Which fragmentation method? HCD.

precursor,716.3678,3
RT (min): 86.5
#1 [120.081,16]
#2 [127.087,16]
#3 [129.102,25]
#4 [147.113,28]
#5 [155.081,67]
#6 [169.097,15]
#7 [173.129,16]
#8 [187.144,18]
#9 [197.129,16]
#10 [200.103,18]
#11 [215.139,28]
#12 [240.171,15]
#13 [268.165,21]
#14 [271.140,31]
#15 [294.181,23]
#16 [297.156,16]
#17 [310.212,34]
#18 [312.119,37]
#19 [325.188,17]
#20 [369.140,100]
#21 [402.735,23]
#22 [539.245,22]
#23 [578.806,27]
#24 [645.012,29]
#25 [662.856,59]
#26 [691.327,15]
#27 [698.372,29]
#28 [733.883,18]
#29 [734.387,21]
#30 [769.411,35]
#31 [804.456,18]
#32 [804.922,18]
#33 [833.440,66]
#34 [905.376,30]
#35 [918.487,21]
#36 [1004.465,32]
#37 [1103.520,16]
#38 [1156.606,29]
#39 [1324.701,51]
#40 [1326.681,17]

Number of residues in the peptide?
21 residues.

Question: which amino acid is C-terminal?
Lysine (K)

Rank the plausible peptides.
(+42.01)-GDPGLGAAAAPAPETREHLFK
Probability: 0.98
Other candidates: none in contention

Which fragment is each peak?
120.08 is imm. F | 127.09 is int(PG-CO) | 129.10 is y1-H2O | 147.11 is y1 | 155.08 is int(PG) | 169.10 is int(AP) | 200.10 is int(GAA) | 268.17 is int(PGL) | 271.14 is int(GAAA) | 294.18 is y2 | 312.12 is b3 | 325.19 is int(PGLG) | 369.14 is b4 | 539.25 is b6 | 578.81 is y9++ | 645.01 is y19+++ | 662.86 is y11++ | 698.37 is y12++ | 733.88 is y13++ | 734.39 is y13++ 13C | 769.41 is y14++ | 804.92 is y15++ | 833.44 is y16++ | 918.49 is y18++ | 1156.61 is y9 | 1324.70 is y11